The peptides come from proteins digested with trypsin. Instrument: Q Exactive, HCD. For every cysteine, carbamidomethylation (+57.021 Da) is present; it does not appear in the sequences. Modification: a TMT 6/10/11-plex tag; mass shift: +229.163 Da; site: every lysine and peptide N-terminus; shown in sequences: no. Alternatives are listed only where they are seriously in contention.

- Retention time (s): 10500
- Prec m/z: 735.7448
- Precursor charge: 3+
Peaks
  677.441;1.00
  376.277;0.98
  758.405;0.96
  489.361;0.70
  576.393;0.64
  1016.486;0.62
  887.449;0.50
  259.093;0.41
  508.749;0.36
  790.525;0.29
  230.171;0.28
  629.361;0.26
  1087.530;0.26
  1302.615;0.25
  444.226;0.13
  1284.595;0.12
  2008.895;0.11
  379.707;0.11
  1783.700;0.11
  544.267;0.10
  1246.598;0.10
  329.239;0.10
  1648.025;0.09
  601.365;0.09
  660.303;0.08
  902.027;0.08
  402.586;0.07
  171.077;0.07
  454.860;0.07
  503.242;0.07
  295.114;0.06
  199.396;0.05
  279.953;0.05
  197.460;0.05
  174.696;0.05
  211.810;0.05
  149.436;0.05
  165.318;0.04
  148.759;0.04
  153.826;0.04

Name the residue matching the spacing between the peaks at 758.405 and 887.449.
A gap of 129.044 fits glutamate (E), residue mass 129.043.

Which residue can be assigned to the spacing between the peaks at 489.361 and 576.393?
The gap amounts to 87.032; the matching residue is serine (S) at residue mass 87.032.

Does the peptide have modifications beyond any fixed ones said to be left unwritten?
No reportable modification.

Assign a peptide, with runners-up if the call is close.
VNWEEEAASGLLTSLK 99%

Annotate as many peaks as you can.
- 376.277: y1
- 489.361: y2
- 576.393: y3
- 677.441: y4
- 790.525: y5
- 329.239: b1
- 629.361: b3
- 758.405: b4
- 887.449: b5
- 1016.486: b6
- 1087.530: b7
- 1302.615: b10
- 601.365: a3
- 259.093: int. EE
- 230.171: whole tag

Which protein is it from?
Apolipoprotein B-100 (APOB, P04114), residues 4056 to 4071.